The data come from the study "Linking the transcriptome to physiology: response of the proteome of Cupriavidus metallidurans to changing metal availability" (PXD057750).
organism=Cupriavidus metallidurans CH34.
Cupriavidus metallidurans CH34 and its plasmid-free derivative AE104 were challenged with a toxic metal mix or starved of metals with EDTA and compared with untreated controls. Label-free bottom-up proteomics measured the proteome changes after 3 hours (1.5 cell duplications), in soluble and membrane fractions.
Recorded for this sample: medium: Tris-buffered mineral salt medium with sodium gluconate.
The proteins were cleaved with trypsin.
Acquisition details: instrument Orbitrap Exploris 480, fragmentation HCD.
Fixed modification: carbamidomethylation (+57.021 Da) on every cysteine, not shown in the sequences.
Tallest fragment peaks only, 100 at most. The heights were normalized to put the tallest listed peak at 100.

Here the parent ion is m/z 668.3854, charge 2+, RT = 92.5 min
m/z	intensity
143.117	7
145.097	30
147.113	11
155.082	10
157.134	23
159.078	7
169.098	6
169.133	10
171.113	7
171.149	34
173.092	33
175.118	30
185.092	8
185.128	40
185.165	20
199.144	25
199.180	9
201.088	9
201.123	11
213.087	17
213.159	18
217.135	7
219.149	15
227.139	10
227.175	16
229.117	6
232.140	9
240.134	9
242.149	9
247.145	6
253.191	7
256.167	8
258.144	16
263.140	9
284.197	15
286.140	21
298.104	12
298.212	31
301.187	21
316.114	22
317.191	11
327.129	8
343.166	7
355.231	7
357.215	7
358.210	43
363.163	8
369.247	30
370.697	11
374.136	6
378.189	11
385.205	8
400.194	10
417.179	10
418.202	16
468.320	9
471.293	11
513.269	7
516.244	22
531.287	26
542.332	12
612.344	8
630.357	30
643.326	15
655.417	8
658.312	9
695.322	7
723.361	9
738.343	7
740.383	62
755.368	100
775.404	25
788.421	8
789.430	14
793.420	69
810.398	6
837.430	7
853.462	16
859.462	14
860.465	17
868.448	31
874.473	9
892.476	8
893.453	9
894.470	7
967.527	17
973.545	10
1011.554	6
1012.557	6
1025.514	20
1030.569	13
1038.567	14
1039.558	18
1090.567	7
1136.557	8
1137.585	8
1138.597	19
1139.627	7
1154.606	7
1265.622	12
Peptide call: ALLAVLPPEDAAR
Estimated confidence: 0.99
Mass error: +0.3 ppm; Bonds covered: 8 of 12; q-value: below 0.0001; Protein: Regulatory protein, IclR family (Rmet_2600, Q1LK49); Location: 143-155; Protein's organism: Cupriavidus metallidurans
Peak labels: 157.134 = a2 | 175.118 = y1 | 185.128 = b2 | 284.197 = int LAV | 298.104 = int EDA-H2O | 298.212 = b3 | 316.114 = int EDA | 317.191 = y3 | 369.247 = b4 | 378.189 = y7^2+ | 468.320 = b5 | 658.312 = y6 | 738.343 = y7-NH3 | 755.368 = y7 | 868.448 = y8 | 967.527 = y9 | 1038.567 = y10